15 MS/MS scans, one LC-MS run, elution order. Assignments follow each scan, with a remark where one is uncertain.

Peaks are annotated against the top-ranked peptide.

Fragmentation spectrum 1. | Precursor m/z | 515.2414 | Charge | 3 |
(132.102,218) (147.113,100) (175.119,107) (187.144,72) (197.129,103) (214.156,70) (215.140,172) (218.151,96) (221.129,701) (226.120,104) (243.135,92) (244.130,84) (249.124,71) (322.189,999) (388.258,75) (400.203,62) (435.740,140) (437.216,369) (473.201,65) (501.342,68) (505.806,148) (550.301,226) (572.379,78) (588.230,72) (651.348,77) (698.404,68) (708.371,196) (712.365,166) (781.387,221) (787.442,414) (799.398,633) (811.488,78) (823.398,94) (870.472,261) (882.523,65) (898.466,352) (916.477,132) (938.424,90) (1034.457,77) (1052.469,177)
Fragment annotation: none
Interpretation: not identified

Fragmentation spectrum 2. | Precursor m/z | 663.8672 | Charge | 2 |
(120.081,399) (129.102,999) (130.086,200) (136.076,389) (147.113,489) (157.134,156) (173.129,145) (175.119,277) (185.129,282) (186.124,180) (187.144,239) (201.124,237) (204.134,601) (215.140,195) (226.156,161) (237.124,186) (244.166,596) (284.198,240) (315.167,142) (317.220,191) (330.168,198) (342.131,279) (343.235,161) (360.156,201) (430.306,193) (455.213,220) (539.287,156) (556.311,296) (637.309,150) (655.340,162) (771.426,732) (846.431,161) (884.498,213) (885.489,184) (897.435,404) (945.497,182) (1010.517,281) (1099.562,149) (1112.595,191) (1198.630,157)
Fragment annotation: none
Interpretation: not identified

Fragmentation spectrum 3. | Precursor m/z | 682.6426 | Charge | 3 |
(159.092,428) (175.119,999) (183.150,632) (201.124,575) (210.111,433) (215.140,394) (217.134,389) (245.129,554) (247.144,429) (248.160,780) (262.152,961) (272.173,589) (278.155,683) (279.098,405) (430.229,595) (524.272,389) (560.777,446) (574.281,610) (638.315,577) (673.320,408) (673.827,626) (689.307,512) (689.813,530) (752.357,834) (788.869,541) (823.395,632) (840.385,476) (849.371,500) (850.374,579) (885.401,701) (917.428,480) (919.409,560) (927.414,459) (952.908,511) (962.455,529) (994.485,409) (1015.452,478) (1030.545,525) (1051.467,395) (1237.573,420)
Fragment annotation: 278.155 y2, 689.307 b11++, 689.813 b11++ 13C, 849.371 b7, 850.374 b7 13C, 994.485 y8-CH4SO
Interpretation: KYDVNNDHYLDLM[Oxidation]EMK as its M+2 isotope
Confidence: outside chance

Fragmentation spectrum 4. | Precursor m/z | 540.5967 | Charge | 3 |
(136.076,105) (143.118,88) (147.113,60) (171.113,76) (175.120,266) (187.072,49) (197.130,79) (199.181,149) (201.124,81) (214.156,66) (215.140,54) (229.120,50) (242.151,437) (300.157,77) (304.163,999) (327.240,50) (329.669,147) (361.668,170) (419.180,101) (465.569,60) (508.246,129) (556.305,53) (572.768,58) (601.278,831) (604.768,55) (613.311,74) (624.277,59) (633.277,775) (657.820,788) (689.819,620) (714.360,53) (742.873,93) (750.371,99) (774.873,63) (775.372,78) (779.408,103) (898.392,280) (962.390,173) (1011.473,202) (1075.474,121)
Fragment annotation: none
Interpretation: no confident match

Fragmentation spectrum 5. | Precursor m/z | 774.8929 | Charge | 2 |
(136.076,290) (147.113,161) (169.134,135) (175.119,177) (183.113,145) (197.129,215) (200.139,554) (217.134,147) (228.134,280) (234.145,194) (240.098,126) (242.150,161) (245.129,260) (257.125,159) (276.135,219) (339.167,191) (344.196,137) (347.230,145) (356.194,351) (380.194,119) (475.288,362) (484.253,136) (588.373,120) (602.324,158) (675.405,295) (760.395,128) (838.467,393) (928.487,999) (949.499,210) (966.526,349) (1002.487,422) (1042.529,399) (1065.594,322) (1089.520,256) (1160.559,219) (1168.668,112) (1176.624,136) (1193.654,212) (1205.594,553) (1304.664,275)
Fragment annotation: 175.119 y1, 276.135 b3, 602.324 y6, 1002.487 y10, 1089.520 y11, 1160.559 y12
Interpretation: AFGLASPSTN[Deamidated]GLDAAR
Confidence: favoured

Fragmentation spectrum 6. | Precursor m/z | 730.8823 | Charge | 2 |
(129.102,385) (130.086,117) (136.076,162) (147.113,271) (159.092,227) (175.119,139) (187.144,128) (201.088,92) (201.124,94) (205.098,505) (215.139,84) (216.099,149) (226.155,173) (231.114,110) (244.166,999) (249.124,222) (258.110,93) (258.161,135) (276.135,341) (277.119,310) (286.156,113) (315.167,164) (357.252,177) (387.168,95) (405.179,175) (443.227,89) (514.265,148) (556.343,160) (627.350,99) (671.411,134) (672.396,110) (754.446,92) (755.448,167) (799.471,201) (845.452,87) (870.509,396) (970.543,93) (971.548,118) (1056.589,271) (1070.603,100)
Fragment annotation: none
Interpretation: none found

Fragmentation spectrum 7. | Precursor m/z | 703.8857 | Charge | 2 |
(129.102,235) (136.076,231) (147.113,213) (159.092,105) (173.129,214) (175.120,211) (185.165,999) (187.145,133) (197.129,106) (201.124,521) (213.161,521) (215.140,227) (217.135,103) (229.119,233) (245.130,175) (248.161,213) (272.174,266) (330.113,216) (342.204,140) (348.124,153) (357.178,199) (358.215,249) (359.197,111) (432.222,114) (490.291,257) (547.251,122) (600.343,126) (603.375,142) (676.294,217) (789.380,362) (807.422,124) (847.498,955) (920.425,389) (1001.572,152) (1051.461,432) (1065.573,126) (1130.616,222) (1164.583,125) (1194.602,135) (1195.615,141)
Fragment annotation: none
Interpretation: none found

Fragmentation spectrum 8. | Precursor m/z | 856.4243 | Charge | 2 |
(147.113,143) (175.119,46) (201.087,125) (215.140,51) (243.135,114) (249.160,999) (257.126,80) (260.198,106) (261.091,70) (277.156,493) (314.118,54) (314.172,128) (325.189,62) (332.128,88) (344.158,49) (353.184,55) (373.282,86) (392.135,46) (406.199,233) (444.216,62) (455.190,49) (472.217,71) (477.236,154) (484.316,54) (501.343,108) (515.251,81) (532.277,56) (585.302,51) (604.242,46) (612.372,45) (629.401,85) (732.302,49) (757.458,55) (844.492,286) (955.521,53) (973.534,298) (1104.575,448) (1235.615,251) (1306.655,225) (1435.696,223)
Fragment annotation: none
Interpretation: no confident match

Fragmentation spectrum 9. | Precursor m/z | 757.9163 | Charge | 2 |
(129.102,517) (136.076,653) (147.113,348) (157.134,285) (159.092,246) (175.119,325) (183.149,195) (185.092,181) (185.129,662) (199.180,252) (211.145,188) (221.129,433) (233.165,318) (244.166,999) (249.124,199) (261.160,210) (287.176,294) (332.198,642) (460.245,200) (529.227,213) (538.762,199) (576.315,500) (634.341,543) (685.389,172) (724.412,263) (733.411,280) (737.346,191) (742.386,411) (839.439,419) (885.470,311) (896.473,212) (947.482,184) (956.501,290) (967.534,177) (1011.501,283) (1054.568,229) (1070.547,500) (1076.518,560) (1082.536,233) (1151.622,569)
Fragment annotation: 129.102 y1-H2O, 147.113 y1, 157.134 a2, 185.129 b2, 244.166 y2, 332.198 b3, 685.389 y7, 885.470 y9, 956.501 y10, 1070.547 y11
Interpretation: LAFLNAQ[Deamidated]AAADAIPK
Confidence: secure
Precursor mass error: +2.6 ppm

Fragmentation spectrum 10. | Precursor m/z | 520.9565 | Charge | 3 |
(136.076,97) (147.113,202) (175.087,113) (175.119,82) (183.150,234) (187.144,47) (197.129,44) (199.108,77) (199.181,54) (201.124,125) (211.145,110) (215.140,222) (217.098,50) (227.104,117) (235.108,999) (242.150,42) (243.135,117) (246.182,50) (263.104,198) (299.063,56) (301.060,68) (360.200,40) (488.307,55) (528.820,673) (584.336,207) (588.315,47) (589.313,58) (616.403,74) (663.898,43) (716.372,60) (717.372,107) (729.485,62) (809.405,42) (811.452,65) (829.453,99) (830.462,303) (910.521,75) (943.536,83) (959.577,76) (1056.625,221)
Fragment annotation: none
Interpretation: no confident match

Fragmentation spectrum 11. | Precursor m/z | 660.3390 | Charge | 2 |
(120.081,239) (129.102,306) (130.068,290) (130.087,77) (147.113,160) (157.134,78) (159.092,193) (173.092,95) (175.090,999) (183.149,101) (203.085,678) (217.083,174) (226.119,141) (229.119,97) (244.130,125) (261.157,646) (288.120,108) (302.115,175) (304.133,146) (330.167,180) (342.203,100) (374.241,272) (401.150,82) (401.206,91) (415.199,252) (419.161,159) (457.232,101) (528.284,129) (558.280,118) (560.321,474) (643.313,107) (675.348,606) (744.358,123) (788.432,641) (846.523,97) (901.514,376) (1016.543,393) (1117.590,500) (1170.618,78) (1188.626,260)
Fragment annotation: none
Interpretation: no peptide assigned

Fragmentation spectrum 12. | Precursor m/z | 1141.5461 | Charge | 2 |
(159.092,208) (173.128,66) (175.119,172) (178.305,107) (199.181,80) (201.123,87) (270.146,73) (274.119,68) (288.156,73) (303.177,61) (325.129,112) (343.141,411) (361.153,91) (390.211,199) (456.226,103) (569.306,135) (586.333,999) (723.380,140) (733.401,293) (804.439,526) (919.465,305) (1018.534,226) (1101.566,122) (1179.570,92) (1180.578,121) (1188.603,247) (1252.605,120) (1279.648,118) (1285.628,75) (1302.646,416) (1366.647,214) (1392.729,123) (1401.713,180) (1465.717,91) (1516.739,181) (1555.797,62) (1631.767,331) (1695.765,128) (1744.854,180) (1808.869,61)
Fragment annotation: none
Interpretation: unknown

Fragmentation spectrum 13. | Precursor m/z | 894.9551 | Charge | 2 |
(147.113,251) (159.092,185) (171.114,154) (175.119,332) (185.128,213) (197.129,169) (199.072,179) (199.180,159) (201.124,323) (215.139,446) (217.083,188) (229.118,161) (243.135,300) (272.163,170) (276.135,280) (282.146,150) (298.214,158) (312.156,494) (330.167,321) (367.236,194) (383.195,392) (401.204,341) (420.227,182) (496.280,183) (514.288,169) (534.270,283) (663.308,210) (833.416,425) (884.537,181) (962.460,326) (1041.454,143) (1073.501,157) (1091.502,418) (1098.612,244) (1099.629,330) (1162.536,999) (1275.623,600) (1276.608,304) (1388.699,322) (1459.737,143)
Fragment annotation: none
Interpretation: none found

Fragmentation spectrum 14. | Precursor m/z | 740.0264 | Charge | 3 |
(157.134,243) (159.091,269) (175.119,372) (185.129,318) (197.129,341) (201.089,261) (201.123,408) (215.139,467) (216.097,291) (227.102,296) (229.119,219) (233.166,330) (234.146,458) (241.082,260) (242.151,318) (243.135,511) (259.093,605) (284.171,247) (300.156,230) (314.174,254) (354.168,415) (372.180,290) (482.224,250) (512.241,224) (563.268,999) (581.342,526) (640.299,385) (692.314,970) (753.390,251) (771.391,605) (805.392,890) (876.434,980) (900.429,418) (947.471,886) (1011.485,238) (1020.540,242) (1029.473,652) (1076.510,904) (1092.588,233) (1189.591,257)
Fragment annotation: none
Interpretation: not identified

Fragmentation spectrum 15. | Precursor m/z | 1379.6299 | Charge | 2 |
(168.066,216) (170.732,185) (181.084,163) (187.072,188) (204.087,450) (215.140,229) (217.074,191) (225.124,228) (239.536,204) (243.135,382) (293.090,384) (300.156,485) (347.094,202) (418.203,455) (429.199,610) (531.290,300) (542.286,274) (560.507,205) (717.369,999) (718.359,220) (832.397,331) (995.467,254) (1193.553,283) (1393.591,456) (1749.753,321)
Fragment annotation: 187.072 b2, 215.140 internal LQ[Deamidated]-CO, 243.135 internal LQ[Deamidated], 300.156 b3, 418.203 y3, 429.199 b4, 531.290 y4, 542.286 b5, 717.369 y5, 832.397 y6, 995.467 y7
Interpretation: DALQ[Deamidated]LQQFIQDSEDMYDWLNER
Confidence: probable
Precursor mass error: +8.1 ppm

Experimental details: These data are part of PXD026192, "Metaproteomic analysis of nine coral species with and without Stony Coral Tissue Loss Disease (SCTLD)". Metaproteomic survey of the coral holobiont in nine reef-building coral species sampled as apparently healthy colonies or colonies with Stony Coral Tissue Loss Disease (SCTLD), to find molecular traits of disease progression shared across species. The runs here cover six species. Conditions of this sample: organism: Pseudodiploria clivosa; material: coral nubbin (tissue with skeleton). The protease here was trypsin. The instrument in this experiment was Orbitrap Fusion Lumos.